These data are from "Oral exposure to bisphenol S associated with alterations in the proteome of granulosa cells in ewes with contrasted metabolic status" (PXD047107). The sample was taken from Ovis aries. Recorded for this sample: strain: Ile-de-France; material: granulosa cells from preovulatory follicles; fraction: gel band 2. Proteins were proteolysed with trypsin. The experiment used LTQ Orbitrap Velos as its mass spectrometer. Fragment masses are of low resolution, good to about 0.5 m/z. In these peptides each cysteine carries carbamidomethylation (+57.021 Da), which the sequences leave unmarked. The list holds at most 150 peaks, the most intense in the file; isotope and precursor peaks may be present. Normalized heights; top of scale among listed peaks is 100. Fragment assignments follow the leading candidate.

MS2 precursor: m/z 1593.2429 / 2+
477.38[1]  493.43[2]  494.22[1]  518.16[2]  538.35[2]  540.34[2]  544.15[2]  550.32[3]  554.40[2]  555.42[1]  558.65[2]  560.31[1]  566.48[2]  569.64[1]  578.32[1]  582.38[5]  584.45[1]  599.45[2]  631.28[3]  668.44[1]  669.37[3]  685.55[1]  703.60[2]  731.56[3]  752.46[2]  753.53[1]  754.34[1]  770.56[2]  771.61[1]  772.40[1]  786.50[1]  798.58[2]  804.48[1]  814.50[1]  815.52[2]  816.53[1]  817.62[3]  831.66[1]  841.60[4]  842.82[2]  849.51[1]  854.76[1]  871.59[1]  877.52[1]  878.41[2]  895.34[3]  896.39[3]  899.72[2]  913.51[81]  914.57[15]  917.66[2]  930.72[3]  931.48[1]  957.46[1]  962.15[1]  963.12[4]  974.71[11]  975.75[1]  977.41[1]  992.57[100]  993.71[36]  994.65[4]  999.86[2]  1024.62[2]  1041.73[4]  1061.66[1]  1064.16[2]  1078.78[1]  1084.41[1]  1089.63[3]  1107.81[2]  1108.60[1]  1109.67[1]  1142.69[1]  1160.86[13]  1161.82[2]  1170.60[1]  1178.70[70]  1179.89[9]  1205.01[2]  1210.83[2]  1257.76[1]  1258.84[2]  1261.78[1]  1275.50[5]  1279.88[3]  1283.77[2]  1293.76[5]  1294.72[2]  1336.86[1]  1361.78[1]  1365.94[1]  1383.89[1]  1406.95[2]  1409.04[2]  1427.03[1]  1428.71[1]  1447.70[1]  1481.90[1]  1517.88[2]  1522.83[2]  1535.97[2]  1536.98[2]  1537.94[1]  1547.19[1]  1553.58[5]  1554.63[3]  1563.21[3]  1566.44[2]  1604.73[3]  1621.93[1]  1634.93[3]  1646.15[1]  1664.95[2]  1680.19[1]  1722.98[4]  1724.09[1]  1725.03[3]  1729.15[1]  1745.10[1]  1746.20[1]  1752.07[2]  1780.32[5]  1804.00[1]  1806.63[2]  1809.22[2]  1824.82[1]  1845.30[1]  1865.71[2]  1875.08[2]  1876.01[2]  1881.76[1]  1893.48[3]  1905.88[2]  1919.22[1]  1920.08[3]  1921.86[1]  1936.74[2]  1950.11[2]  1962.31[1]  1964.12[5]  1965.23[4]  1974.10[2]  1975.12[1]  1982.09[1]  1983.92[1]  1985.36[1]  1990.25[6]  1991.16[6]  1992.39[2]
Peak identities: 538.35 y4, 992.57 y8, 1107.81 y9, 1178.70 y10, 1293.76 y11, 1722.98 y15, 963.12 y17²⁺, 582.38 b5, 669.37 b6, 798.58 b7, 913.51 b8, 1041.73 b9, 917.66 y7-H2O, 974.71 y8-H2O, 1089.63 y9-H2O, 1604.73 y14-NH3, 1964.12 y18-H2O, 896.39 b8-NH3, 1634.93 b15-NH3, 1160.86 b22-H2O²⁺ or y10-H2O, 914.57 b8 iso1, 975.75 y8-H2O iso1, 993.71 y8 iso1, 1179.89 y10 iso1, 1294.72 y11 iso1, 1724.09 y15 iso1, 1965.23 y18-H2O iso1
Rank 1: ARQPESEDKYGTTTSQLDADGSYFLYSR
Reliability: 0.99
Formula: C137H205N37O51 | Calculated monoisotopic mass: 3184.4585 Da | Mass error: +4.0 ppm | Share of listed intensity explained: 64% | Cleavages seen: 12 of 27 | Measured neutral mass: 3184.471 Da